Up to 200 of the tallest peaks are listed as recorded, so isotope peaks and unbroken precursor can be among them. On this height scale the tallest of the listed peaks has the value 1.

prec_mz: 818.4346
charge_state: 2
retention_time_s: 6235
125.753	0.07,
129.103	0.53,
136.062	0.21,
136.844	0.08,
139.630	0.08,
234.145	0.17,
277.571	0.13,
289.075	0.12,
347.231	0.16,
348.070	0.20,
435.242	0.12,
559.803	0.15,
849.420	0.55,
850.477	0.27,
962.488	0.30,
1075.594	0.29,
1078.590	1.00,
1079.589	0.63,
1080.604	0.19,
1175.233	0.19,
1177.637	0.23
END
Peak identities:
mz,ion
234.145,y2 +SK
347.231,y3 +L
849.420,y7
962.488,y8 +I
1075.594,y9 +L
129.103,y1-H2O
Peptide call: KTETTLIEQNMLSK (confidence 90%)
Modified residues: none | Formula: C69H122N18O25S | Mass error: -0.2 ppm | Explained intensity: 35% | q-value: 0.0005 | From protein: UPF0174 protein HP_1588 (HP_1588, O26107) | Protein's organism: Helicobacter pylori | Measured neutral mass: 1634.855 Da

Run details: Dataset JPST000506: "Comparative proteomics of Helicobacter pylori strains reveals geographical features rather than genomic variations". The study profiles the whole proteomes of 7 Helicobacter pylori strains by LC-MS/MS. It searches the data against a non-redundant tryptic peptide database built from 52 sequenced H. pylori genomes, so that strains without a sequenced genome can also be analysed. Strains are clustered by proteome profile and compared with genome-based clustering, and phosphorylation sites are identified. The sample: organism: Helicobacter pylori. The enzyme used for digestion was trypsin.